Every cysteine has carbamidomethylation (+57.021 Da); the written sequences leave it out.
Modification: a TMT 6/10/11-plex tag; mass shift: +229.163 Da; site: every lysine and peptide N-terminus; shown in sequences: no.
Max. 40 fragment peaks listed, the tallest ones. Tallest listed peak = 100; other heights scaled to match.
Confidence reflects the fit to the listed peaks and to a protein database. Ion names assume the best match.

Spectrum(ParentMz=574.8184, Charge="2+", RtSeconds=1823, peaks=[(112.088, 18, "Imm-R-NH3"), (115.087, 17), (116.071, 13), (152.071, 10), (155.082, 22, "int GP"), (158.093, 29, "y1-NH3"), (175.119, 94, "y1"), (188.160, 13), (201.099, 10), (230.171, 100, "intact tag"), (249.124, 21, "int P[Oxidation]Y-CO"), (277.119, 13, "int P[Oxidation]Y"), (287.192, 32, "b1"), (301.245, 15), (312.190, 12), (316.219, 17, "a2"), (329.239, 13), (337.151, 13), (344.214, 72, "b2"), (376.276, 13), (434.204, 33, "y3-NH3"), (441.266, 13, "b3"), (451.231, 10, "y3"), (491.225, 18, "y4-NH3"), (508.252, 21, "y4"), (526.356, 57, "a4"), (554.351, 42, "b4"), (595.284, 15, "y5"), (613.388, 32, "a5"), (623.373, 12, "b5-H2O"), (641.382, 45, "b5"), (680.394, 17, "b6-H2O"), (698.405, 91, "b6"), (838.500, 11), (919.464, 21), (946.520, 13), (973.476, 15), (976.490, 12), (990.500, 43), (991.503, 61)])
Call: GGPLSGP[Oxidation]YR (70%)
Precursor neutral mass: 1147.622 Da

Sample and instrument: In terms of species, the sample is from Mus musculus. The sample: material: skeletal muscle. Peptides were produced with trypsin as the protease. The data come from Q Exactive HF.